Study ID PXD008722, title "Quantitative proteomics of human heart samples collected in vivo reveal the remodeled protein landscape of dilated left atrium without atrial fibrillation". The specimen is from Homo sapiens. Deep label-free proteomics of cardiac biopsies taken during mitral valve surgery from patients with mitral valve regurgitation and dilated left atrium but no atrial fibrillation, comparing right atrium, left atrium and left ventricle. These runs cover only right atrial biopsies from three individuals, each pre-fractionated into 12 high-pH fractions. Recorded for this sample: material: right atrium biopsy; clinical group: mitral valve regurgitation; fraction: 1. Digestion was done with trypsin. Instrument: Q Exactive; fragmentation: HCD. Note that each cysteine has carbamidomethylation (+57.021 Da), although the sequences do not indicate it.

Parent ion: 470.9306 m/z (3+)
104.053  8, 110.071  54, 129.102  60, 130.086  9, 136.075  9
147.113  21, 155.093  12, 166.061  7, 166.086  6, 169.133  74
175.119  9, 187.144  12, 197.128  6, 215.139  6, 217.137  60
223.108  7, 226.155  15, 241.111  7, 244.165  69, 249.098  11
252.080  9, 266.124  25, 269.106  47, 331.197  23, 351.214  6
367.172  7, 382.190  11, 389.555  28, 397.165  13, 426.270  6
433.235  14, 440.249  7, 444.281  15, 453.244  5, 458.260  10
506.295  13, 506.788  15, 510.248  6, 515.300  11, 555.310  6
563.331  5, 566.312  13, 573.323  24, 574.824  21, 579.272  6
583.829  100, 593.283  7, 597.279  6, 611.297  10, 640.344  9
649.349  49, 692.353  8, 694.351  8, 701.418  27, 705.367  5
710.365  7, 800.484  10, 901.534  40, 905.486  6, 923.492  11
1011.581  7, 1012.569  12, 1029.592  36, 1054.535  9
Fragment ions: 583.83 y10 2+; 244.17 y2; 217.14 a2; 129.10 y1-H2O; 110.07 Imm-H; 649.35 y11 2+; 269.11 internal-MH; 901.53 y8; 1029.59 y9; 389.56 y10 3+; 701.42 y6; 266.12 internal-HQ; 573.32 y5; 331.20 y3; 147.11 y1; 574.82 y10-H2O 2+; 444.28 y4; 226.16 y2-H2O; 506.79 y9-NH3 2+; 433.24 y11 3+; 397.17 internal-MHQ; 506.30 y9-H2O 2+; 1012.57 y9-NH3; 515.30 y9 2+; 382.19 b3; 458.26 internal-TVKE; 800.48 y7; 611.30 b5; 130.09 y1-NH3; 640.34 y11-H2O 2+; 104.05 Imm-M; 692.35 b6-H2O; 710.37 b6; 593.28 b5-H2O; 1011.58 y9-H2O; 367.17 internal-HQT; 241.11 internal-MH-CO; 510.25 b4; 555.31 y5-H2O; 351.21 y6 2+; 426.27 y4-H2O
Possible peptides:
1. IMHQTVKELSPK (99%)
Modified residues: none
Elemental formula: C62H107N17O18S
Theoretical neutral mass: 1409.7701 Da
Error: -0.1 ppm
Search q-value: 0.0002
Protein match: Hexokinase-1 (HK1, P19367)
Position in protein: 874-885
Organism: Homo sapiens
Precursor neutral mass: 1409.770 Da
Order not shown by the fragments: none